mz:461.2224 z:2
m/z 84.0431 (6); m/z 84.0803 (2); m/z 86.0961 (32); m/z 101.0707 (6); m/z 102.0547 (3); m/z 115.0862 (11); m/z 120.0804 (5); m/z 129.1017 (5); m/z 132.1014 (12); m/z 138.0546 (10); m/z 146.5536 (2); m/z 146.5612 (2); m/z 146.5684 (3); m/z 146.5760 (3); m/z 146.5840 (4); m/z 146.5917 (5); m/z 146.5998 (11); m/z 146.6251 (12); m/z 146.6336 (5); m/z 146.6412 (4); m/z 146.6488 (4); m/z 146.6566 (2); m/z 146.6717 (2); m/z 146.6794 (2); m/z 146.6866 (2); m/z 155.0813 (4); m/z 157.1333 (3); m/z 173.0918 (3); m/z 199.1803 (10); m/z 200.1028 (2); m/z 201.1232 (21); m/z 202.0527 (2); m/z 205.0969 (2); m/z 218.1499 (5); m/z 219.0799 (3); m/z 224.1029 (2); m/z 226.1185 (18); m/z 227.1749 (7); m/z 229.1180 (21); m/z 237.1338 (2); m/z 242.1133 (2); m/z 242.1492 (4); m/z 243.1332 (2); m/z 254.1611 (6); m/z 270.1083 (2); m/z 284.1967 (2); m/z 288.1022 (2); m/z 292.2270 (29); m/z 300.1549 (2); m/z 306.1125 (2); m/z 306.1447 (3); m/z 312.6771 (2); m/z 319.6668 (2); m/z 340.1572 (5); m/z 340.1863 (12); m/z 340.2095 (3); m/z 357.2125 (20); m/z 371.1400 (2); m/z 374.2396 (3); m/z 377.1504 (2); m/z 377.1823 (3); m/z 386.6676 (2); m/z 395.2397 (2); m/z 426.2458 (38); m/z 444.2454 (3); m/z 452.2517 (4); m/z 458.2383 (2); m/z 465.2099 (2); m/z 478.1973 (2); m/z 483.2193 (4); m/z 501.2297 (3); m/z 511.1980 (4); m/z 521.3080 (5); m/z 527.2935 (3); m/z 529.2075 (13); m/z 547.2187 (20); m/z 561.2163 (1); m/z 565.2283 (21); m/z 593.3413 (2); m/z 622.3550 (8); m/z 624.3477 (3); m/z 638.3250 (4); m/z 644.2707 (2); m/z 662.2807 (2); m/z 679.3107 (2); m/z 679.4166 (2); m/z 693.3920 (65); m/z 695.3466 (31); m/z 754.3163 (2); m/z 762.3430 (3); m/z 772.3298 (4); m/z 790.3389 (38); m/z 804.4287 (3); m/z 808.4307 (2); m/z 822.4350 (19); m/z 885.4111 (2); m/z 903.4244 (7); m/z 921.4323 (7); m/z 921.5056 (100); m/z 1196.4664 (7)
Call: AM[Oxidation]GTTSPQL
How sure: 0.99
Chemical formula: C37H64N10O15S
Theoretical neutral mass: 920.4273 Da
Explained intensity: 26%
Bond coverage: 6 of 8
Protein match: Cytospin-A (SPECC1L, Q69YQ0)
Residues: 968-976
Protein's organism: Homo sapiens
Measured neutral mass: 920.430 Da
Order not fixed by the main ion series: A1-M2, G3-T4
Peaks accounted for: 790.3389 (b8), 86.0961 (imm L/I), 565.2283 (b6), 357.2125 (y3), 547.2187 (b6-H2O), 340.1863 (y3-NH3), 132.1014 (y1), 921.4323 (p), 84.0431 (imm Q-NH3), 101.0707 (imm Q), 242.1492 (y2-H2O), 155.0813 (b2-CH4SO), 772.3298 (b8-H2O), 219.0799 (b2), 501.2297 (b6-CH4SO), 444.2454 (y4), 762.3430 (a8), 662.2807 (b7), 478.1973 (b5), 377.1504 (b4), 644.2707 (b7-H2O), 288.1022 (M[Oxidation]GT-H2O internal), 243.1332 (y2-NH3), 306.1125 (M[Oxidation]GT internal)

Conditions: Sample species: Homo sapiens. Recorded for this sample: run type: fraction series; strain: SK-N-MC expressing HLA-A*02:01; material: cells; health: Ewing sarcoma; treatment: untreated; extract: HLA class I peptides (bb7.2 immunoprecipitation); fraction: 3. Enzyme: none (no digestion step). The instrument was Orbitrap Fusion.